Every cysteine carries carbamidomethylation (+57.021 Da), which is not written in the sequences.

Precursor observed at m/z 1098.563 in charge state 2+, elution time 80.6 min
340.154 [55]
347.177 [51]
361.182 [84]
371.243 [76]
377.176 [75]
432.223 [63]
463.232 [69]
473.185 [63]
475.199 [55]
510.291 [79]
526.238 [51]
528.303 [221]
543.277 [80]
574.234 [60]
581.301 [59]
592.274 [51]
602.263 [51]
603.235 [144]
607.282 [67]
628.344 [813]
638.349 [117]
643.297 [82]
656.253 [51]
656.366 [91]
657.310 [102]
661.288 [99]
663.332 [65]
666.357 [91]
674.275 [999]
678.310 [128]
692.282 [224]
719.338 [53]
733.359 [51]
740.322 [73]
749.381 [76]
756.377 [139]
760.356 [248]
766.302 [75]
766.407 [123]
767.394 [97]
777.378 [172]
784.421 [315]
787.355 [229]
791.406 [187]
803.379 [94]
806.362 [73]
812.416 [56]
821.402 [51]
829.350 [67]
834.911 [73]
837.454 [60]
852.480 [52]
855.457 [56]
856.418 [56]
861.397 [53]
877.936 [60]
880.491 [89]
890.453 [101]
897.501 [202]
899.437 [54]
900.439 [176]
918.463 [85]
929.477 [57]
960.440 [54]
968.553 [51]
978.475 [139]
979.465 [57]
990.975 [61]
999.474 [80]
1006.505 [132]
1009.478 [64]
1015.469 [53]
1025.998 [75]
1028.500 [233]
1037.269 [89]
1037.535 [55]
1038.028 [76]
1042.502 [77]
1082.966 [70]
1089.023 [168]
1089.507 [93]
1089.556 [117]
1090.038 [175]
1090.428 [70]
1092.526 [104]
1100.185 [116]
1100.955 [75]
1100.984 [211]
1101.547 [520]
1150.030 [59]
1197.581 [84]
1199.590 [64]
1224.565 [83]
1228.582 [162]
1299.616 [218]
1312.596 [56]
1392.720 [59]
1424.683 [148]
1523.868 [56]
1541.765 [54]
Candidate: none found
Neutral mass: 2195.111 Da

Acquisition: The sample originates from Adineta vaga. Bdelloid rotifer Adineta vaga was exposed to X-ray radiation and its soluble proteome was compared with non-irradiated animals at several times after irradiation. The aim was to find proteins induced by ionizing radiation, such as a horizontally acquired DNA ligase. Recorded for this sample: material: whole animal soluble protein extract. Digest: trypsin. Acquired on timsTOF Pro.